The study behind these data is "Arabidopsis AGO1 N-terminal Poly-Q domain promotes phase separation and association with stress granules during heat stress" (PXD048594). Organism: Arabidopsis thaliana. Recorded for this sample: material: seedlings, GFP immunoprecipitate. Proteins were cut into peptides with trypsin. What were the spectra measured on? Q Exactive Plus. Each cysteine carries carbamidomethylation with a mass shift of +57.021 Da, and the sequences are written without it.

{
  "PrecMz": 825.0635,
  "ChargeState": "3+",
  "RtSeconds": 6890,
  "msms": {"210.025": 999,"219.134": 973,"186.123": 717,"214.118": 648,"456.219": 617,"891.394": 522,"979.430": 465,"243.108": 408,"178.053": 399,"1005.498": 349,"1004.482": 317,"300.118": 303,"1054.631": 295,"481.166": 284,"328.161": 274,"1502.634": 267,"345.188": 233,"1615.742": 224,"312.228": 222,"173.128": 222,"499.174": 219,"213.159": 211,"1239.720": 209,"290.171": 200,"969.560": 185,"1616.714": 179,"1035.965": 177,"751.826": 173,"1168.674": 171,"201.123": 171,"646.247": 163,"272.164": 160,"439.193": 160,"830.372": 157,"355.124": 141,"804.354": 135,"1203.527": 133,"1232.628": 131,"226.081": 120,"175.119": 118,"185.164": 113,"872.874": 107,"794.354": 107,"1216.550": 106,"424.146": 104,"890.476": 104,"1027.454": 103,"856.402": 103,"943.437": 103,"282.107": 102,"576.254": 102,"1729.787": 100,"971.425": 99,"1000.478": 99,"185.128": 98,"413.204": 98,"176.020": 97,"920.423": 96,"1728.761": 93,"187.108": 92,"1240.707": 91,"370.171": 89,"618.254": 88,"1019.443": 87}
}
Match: NVNQPSSQGSEGNKSGSPSDLLASL
How sure: fairly confident, 90%
PTMs: none | Formula: C100H165N31O42 | Calculated mass: 2472.1728 Da | Intensity explained: 35% | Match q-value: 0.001 | Measured neutral mass: 2472.169 Da | Peptide ends: one end was not made by the enzyme | Order not fixed by the main ion series: N1-V2, P5-D20, S24-L25
Peaks accounted for: a2 (186.123), y2-H2O (201.123), b2 (214.118), y2 (219.134), internal PSD-H2O (282.107), y3 (290.171), internal PSD (300.118), b3 (328.161), internal PSDL (413.204), b4-NH3 (439.193), b4 (456.219), b20²⁺ (979.430), y21-H2O²⁺ (1000.478), b21-NH3²⁺ (1027.454), b21²⁺ (1035.965)